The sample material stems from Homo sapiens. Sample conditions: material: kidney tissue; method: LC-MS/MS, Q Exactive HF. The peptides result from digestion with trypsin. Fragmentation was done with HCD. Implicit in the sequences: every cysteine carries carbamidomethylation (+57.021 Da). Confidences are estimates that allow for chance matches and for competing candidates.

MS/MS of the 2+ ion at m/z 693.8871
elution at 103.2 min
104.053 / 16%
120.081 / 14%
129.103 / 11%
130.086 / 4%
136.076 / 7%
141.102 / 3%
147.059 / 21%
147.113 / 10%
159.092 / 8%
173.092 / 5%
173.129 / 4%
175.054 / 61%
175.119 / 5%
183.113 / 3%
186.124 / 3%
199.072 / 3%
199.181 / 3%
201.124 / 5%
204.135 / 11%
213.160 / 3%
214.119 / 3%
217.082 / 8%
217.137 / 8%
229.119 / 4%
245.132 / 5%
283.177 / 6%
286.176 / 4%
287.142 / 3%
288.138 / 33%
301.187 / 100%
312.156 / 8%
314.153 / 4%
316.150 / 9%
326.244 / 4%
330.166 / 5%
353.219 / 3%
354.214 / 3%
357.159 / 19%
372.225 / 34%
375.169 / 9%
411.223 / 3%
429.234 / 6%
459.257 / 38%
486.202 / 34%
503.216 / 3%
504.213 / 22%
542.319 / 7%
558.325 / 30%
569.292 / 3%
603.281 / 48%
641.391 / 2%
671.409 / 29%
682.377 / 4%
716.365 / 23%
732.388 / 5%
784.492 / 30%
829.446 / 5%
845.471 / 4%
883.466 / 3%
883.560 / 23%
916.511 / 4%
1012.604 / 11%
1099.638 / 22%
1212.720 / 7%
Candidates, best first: {"[Carbamyl]-MLSEVLLVSAPGK": "99%"}
Molecular formula: C61H107N15O19S; Mass error: +0.6 ppm; Cleavages seen: 12 of 12; Source protein: Mevalonate kinase (MVK, Q03426); Residues: 1-13; Observed mass: 1385.760 Da; Stretches of unproven order: none
Assignments: 104.05: Imm-M, 129.10: y1-H2O, 130.09: y1-NH3, 147.06: a1, 147.11: y1, 173.13: int. LS-CO, 175.05: b1, 183.11: int. LS-H2O, 186.12: y2-H2O, 199.07: int. SE-H2O, 201.12: int. LS, 204.14: y2, 213.16: int. VL, 217.08: int. SE, 229.12: int. EV, 283.18: y3-H2O, 288.14: b2, 301.19: y3, 312.16: int. LSE-H2O, 316.15: int. SEV, 326.24: int. VLL, 330.17: int. LSE, 354.21: y4-H2O, 357.16: b3-H2O, 372.23: y4, 375.17: b3, 429.23: int. LSEV, 459.26: y5, 486.20: b4-H2O, 504.21: b4, 558.33: y6, 603.28: b5, 671.41: y7, 716.37: b6, 784.49: y8, 829.45: b7, 883.56: y9, 1012.60: y10, 1099.64: y11, 1212.72: y12